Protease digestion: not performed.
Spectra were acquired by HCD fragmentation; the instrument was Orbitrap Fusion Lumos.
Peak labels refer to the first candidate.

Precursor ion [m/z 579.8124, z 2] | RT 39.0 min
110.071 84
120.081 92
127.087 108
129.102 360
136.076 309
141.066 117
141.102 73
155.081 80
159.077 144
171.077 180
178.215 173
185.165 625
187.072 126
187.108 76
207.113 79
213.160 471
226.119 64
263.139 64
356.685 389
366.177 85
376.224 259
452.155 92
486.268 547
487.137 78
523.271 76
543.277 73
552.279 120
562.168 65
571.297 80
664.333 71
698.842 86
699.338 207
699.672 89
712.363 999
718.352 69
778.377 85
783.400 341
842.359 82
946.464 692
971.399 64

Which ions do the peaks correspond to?
y4 at 486.268, y6 at 712.363, y6++ at 356.685, y7 at 783.400, y8 at 946.464, y9++ at 523.271, b2 at 213.160, b3 at 376.224, y1-H2O at 129.102, a2 at 185.165, precursor-NH3++ at 571.297, internal VY at 263.139, imm(Y) at 136.076

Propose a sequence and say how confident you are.
IVYAPEPNQK
ID confidence: confident

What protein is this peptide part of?
Neuropilin-2 (NRP2, O60462), residues 58 to 67.

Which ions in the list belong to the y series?
y4, y6, y7, y8 and y9.